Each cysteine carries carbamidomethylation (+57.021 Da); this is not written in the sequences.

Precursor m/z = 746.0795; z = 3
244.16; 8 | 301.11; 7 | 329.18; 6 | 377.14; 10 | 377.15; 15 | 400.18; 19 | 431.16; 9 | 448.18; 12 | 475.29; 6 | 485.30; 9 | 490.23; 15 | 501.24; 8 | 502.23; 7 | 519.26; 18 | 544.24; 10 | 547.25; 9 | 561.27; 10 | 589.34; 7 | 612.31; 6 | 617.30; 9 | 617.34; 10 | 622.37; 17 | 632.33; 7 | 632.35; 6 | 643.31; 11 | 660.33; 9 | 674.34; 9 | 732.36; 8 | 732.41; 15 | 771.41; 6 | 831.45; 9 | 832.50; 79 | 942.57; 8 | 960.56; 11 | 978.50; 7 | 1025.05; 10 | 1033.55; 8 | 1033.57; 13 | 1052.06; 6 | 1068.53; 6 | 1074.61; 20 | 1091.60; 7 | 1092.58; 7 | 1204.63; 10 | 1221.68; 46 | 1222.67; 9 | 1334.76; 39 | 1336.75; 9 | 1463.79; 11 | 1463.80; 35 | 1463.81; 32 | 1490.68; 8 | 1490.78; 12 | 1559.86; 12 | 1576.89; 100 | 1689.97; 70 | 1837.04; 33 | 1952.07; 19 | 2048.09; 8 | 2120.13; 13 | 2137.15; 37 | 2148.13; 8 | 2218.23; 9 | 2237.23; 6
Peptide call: VANDFIIEIFNQPIHLQPK
Chance of being right: 0.99
Formula: C105H162N26O28 | Bonds covered: 15 of 18 | Neutral mass: 2235.217 Da | Order taken from the database: P13-I14, L16-Q17, P18-K19
What each peak is: {"244.16": "y2", "301.11": "internal AND", "377.15": "internal NDF", "400.18": "b4", "448.18": "internal ANDF", "485.30": "y4", "490.23": "internal NDFI", "519.26": "a5", "547.25": "b5", "622.37": "y5", "643.31": "b6-NH3", "660.33": "b6", "732.41": "y12^2", "832.50": "y7", "960.56": "y8", "1025.05": "y17-NH3^2", "1033.55": "y17^2", "1074.61": "y9", "1221.68": "y10", "1334.76": "y11", "1463.80": "y12", "1559.86": "y13-NH3", "1576.89": "y13", "1689.97": "y14", "1837.04": "y15", "1952.07": "y16", "2048.09": "y17-H2O", "2120.13": "y18-NH3", "2137.15": "y18"}

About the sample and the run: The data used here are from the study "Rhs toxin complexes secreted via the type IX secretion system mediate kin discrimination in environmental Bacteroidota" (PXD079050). Sampled organism(s): Chryseobacterium nematophagum. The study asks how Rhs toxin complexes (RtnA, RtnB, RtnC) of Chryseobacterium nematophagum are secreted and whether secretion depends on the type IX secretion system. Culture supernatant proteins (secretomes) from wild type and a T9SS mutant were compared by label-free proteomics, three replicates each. Experimental condition: material: culture supernatant (secreted proteins); time: overnight culture; extract: TCA precipitation. Digested with trypsin. Recorded on timsTOF HT.